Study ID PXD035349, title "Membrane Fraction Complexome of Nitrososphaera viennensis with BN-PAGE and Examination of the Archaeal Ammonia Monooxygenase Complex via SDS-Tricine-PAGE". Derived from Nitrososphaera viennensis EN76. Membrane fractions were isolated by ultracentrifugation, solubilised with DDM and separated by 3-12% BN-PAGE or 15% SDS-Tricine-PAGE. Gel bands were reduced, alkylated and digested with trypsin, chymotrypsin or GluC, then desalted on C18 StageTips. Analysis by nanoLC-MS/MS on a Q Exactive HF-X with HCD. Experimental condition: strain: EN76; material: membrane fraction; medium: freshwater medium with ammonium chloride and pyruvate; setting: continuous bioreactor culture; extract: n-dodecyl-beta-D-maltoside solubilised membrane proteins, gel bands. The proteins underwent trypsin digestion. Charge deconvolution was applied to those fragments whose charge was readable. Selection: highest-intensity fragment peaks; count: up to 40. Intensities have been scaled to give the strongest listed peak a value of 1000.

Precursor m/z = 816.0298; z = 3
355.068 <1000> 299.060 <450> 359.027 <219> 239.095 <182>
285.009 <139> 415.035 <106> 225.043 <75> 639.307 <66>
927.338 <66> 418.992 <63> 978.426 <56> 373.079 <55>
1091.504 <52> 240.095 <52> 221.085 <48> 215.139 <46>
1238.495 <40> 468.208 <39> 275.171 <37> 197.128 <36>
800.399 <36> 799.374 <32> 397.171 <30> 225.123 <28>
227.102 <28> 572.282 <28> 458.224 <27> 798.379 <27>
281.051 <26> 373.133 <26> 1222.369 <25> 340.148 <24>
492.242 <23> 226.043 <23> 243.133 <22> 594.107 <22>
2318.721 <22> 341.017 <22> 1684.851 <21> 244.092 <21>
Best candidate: [Gln->pyro-Glu]-QNGDNKGDDIESVLDSHFGSSNK (60%) / another sequence or form (40%)
Measured neutral mass: 2445.068 Da
Matched peaks:
ion	m/z
y5	492.24
y6	639.31
y9	978.43
y10	1091.50
b9	927.34
b7-H2O++	340.15
b12-H2O	1238.50